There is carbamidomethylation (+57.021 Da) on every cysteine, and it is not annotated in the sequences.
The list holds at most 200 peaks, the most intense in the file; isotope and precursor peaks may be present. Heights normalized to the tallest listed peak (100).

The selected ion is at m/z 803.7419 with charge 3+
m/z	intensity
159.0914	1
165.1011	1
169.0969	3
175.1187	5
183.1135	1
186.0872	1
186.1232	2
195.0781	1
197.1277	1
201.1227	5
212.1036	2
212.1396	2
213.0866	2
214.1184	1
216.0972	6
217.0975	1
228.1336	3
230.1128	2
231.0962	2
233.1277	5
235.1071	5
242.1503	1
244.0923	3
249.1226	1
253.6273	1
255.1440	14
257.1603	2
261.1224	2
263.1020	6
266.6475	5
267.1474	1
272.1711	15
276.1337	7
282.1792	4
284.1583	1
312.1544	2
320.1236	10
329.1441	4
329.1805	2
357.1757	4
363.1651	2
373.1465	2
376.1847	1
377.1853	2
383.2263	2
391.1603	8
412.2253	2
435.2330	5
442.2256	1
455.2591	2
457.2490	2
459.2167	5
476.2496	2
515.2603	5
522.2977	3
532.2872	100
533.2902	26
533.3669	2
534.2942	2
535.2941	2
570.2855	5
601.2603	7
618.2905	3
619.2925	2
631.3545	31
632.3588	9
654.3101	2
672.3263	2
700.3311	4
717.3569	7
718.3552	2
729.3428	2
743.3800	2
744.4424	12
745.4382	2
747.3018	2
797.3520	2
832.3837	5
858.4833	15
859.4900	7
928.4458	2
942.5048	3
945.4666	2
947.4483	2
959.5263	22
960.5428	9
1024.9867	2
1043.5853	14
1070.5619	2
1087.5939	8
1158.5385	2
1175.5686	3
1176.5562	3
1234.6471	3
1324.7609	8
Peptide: FDGAINVDITEFQTNLVPYPR
ID confidence: 0.35
Competing matches: FDGALNVDLTEFQTNLVPYPR [0.30]; FDGALNVDITEFQTNLVPYPR [0.30]
Matched peaks for the first candidate:
532.2872 → y4
631.3545 → y5
533.2902 → y4 M+1
959.5263 → y8
272.1711 → y2
858.4833 → y7
255.1440 → y2-NH3
744.4424 → y6
320.1236 → b3
632.3588 → y5 M+1
391.1603 → b4
1087.5939 → y9
276.1337 → FQ internal
717.3569 → b7
601.2603 → b6-NH3
859.4900 → y7 M+1
216.0972 → TN internal
263.1020 → b2
233.1277 → PY-CO internal
266.6475 → y4++
235.1071 → a2
175.1187 → y1
515.2603 → y4-NH3
435.2330 → y3
832.3837 → b8
700.3311 → b7-NH3
329.1441 → NVD internal
357.1757 → DGAI internal
228.1336 → IN internal
618.2905 → b6
1234.6471 → y10
942.5048 → y8-NH3
244.0923 → DGA internal
363.1651 → a4
1070.5619 → y9-NH3
231.0962 → TE internal
928.4458 → b9-NH3
1158.5385 → b11-NH3
212.1036 → QT-H2O internal
718.3552 → b7 M+1
186.1232 → NV-CO internal
213.0866 → TE-H2O internal
329.1805 → TNL internal
945.4666 → b9
261.1224 → PY internal
230.1128 → QT internal
619.2925 → b6 M+1
535.2941 → y9-H2O++
534.2942 → y4 M+2
373.1465 → b4-H2O
442.2256 → INVD internal
214.1184 → NV internal
242.1503 → GAI internal
267.1474 → y4++ M+1
197.1277 → VP internal

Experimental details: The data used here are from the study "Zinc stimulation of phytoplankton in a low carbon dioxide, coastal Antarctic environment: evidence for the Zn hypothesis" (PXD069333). Digestion: trypsin. The instrument in this experiment was Orbitrap Fusion.